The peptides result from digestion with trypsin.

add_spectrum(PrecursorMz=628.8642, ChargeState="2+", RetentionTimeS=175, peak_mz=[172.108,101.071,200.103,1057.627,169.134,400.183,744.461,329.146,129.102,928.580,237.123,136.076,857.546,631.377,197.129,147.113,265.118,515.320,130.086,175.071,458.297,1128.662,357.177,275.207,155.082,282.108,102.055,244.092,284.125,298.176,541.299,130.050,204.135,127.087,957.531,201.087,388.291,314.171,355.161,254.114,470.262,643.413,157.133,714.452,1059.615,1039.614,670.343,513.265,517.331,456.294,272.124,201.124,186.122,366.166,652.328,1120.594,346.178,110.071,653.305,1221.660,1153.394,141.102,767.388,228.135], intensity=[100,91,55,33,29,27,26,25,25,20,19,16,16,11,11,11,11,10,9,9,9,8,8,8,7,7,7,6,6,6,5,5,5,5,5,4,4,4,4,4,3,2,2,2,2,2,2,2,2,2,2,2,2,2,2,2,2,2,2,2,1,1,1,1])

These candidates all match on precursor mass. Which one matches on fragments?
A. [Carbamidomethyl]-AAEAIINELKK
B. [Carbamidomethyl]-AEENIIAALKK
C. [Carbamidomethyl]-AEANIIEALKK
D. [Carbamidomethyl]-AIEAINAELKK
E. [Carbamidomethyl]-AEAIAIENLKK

A, which is [Carbamidomethyl]-AAEAIINELKK.

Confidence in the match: probable, 85%
Fragment ions:
a1	101.07
imm. E	102.06
y1-H2O	129.10
y1-NH3	130.09
y1	147.11
a2	172.11
b2	200.10
int. AE	201.09
int. IN	228.14
int. NE	244.09
int. AEA-H2O	254.11
int. AEA	272.12
y2	275.21
int. EAI	314.17
b3	329.15
int. INE	357.18
y3	388.29
b4	400.18
int. IINE	470.26
b5	513.27
y4	517.33
y5	631.38
y6	744.46
y7	857.55
y8	928.58
y9-H2O	1039.61
y9	1057.63
y10	1128.66